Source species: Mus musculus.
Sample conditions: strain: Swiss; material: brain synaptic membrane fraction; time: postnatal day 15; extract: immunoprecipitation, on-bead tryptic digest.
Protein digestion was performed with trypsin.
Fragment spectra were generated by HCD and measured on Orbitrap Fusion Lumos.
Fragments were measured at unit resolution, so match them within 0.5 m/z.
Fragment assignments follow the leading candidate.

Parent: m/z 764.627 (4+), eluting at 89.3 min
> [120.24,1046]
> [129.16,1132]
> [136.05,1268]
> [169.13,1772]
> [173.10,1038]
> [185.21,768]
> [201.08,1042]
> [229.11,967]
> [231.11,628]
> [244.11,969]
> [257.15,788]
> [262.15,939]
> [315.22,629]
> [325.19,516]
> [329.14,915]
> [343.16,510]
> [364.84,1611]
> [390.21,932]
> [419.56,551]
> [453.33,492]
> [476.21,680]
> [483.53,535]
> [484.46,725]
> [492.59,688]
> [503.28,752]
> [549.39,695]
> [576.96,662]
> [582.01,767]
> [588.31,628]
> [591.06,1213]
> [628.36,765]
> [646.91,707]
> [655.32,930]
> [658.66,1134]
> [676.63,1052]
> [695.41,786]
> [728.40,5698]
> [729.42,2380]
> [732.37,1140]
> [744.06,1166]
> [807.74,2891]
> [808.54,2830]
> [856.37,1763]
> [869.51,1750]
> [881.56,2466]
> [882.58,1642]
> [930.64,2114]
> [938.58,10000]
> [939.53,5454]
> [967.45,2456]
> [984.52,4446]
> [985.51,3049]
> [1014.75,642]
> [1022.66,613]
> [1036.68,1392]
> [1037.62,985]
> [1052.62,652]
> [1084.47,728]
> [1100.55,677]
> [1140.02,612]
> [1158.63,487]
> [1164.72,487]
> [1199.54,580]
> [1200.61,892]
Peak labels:
* 120.24 = immonium F
* 129.16 = y1-H2O
* 364.84 = y6++
* 390.21 = y3
* 476.21 = b4-H2O
* 503.28 = y4
* 591.06 = y10++
* 658.66 = b16+++
* 728.40 = y6
* 729.42 = y6 iso1
* 807.74 = b13++
* 856.37 = y7
* 869.51 = b7
* 881.56 = b14++
* 938.58 = b15++
* 967.45 = y8-NH3
* 984.52 = y8
* 985.51 = y8 iso1
* 1036.68 = b17++
* 1100.55 = b18++
* 1158.63 = y19++
* 1164.72 = b19++
Proposed peptide: [Gln->pyro-Glu]-QIIRDMEKLDEMEFNPVQQPQLNEK
Certainty: strong
Calculated monoisotopic mass: 3054.4791 Da
Intensity explained: 53%
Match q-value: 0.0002
Source protein: WW domain-binding protein 11 (Wbp11, Q923D5)
Organism: Mus musculus
Residues the ladder does not order: Q1-M6, K8-E13, P20-Q21, N23-K25